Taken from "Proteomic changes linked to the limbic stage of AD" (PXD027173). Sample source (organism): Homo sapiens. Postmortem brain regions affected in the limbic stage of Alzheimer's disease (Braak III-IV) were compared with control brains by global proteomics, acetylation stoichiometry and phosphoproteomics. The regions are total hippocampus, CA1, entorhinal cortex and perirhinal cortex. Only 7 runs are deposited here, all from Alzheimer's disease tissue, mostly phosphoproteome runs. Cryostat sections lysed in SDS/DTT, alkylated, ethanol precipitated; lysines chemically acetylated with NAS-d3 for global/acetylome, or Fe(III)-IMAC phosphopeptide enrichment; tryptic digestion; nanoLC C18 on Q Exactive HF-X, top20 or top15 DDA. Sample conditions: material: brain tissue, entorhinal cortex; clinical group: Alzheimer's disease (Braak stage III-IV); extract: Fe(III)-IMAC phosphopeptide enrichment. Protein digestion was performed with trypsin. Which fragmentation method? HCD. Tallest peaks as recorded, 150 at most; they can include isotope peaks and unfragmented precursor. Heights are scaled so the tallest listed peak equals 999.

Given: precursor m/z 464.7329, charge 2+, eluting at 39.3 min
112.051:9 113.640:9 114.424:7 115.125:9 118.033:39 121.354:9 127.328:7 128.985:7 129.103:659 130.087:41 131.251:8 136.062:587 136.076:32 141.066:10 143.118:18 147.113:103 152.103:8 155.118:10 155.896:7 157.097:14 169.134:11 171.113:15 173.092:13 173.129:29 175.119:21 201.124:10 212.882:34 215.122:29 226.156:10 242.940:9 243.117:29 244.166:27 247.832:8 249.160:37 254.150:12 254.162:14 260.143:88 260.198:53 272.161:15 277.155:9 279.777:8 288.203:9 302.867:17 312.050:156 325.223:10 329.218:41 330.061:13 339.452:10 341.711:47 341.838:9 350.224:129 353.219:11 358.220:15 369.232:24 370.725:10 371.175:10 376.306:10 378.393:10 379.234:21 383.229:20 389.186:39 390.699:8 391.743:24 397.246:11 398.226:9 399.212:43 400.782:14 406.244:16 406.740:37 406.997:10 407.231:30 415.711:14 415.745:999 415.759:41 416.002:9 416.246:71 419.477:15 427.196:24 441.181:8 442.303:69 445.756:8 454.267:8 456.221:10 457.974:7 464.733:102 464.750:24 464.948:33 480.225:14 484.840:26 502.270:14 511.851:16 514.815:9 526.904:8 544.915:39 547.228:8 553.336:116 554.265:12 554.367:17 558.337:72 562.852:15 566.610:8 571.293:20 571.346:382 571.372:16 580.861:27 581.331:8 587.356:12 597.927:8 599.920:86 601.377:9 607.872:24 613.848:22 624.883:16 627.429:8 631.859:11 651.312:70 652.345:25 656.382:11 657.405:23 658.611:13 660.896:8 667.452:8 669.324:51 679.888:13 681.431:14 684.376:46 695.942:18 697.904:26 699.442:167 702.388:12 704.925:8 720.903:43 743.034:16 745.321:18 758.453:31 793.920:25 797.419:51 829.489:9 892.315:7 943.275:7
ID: MKELS[Phospho]LK
ID confidence: 99%
Modifications: phosphorylation on S5
Molecular formula: C37H70N9O14PS
Precursor error: +1.3 ppm
Intensity explained: 55%
Backbone bonds with an ion: 6 of 6
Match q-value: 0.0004
Precursor neutral mass: 927.451 Da
Order not fixed by the main ion series: none
Explained peaks: 415.745 prec-98^2 | 129.103 y1-18 | 571.346 y5-98 | 699.442 y6-98 | 350.224 y6-98^2 | 147.113 y1 | 464.733 prec^2 | 260.143 b2 | 416.246 prec-98^2 isotope | 651.312 y5-18 | 442.303 y4-98 | 260.198 y2 | 669.324 y5 | 797.419 y6 | 684.376 b6-98 | 399.212 y6^2 | 329.218 y3-98 | 130.087 y1-17 | 389.186 b3 | 243.117 b2-17 | 427.196 y3 | 571.293 b5-98 | 502.270 b4 | 456.221 prec-17^2 | 371.175 b3-18 | 390.699 y6-17^2